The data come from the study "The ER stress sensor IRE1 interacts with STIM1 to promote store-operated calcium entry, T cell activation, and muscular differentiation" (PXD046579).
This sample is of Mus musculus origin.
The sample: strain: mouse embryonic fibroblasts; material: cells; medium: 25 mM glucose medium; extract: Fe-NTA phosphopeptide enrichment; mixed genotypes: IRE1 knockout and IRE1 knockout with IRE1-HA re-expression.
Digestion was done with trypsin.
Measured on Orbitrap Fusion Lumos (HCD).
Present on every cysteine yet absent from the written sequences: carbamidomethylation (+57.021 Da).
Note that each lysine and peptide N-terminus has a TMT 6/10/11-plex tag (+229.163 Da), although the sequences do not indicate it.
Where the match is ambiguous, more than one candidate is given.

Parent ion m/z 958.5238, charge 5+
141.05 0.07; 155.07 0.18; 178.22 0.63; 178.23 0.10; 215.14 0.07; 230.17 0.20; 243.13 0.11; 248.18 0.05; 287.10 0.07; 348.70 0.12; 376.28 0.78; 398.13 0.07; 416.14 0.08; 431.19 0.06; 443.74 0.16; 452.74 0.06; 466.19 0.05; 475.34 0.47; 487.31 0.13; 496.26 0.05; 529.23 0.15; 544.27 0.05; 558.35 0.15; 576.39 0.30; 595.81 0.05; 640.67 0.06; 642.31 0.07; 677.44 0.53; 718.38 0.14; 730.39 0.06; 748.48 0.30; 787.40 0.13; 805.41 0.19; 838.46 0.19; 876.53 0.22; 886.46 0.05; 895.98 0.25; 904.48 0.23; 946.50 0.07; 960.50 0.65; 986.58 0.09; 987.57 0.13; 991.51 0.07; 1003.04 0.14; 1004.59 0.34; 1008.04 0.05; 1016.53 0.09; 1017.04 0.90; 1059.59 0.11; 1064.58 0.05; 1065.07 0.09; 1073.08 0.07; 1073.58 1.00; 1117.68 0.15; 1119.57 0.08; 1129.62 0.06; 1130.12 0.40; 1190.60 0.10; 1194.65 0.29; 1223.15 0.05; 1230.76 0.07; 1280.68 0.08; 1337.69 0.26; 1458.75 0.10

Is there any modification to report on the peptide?
No reportable modification.

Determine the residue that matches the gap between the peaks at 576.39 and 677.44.
The match is threonine (T): gap 101.05, residue mass 101.05.

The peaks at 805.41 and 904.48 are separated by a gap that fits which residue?
Peak-to-peak difference 99.07; matches valine (V), residue mass 99.07.

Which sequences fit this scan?
TGVACSVSQAQKDELILEGNDIELVSNSAALIQQATTVK
Certainty: high, 99%
Close rivals: none found

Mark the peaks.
[(376.28, "y1+ +K"), (475.34, "y2+ +V"), (576.39, "y3+ +T"), (677.44, "y4+ +T"), (748.48, "y5+ +A"), (876.53, "y6+ +Q"), (1004.59, "y7+ +Q"), (1117.68, "y8+ +I"), (1230.76, "y9+ +L"), (487.31, "b3+ +TGV"), (558.35, "b4+ +A"), (718.38, "b5+ +C"), (805.41, "b6+ +S"), (904.48, "b7+ +V"), (991.51, "b8+ +S"), (1119.57, "b9+ +Q"), (1190.60, "b10+ +A"), (838.46, "b12++ +QK"), (895.98, "b13++ +D"), (960.50, "b14++ +E"), (1017.04, "b15++ +L"), (1073.58, "b16++ +I"), (1130.12, "b17++ +L"), (1194.65, "b18++ +E"), (1223.15, "b19++ +G"), (1337.69, "b21++ +ND"), (1458.75, "b23++ +IE"), (986.58, "y7-H2O+"), (987.57, "y7-NH3+"), (787.40, "b6-H2O+"), (886.46, "b7-H2O+"), (1008.04, "b15-H2O++"), (1064.58, "b16-H2O++"), (1065.07, "b16-NH3++"), (215.14, "internal-EL-CO"), (243.13, "internal-EL"), (287.10, "internal-GND"), (416.14, "internal-EGND"), (730.39, "internal-QKDE"), (230.17, "cleaved tag")]

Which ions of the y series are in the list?
y1, y2, y3, y4, y5, y6, y7, y8 and y9.

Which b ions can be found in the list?
b3, b4, b5, b6, b7, b8, b9, b10, b12, b13, b14, b15, b16, b17, b18, b19, b21 and b23.

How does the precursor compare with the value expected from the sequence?
Theory gives m/z 958.5240; the error is then -0.2 ppm.

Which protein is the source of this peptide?
Large ribosomal subunit protein uL6 (Rpl9, P51410), residues 130 to 168 (not unique: other genes encoding it, 1).